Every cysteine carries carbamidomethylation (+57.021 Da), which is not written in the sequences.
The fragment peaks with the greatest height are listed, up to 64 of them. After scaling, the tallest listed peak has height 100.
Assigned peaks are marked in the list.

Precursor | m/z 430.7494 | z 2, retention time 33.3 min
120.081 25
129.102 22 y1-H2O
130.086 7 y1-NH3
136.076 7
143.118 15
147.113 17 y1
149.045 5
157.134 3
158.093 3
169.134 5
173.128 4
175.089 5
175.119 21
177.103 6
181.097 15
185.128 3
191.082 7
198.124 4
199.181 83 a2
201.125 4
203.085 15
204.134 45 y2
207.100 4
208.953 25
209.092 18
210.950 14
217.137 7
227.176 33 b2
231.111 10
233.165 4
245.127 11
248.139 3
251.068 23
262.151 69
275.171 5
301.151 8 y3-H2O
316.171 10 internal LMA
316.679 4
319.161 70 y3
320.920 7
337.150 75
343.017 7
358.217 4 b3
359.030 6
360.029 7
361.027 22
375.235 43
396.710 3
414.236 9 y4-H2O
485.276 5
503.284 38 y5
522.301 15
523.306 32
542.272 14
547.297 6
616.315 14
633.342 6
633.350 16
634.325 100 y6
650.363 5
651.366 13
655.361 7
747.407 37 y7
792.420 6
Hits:
* ILMAIN(deam)GK [confident]
Modifications: deamidation on N6 | Calculated mass: 859.4837 Da | Explained intensity: 43% | Bond coverage: 6 of 7 | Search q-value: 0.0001 | Protein match: Membrane-associated progesterone receptor component 1 (PGRMC1, O00264) | Residues: 89-96 | Organism: Homo sapiens | Measured neutral mass: 859.484 Da

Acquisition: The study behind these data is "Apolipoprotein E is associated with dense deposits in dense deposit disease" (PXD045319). Sample: Homo sapiens. The study compares the glomerular proteome of two forms of C3 glomerulopathy, dense deposit disease and C3 glomerulonephritis, to explain why deposits appear dense only in dense deposit disease. Glomeruli were laser-microdissected from kidney biopsies of patient cases and controls and analysed by label-free LC-MS/MS. Sample conditions: material: laser-microdissected glomeruli (FFPE kidney biopsy). The enzyme used for digestion was trypsin.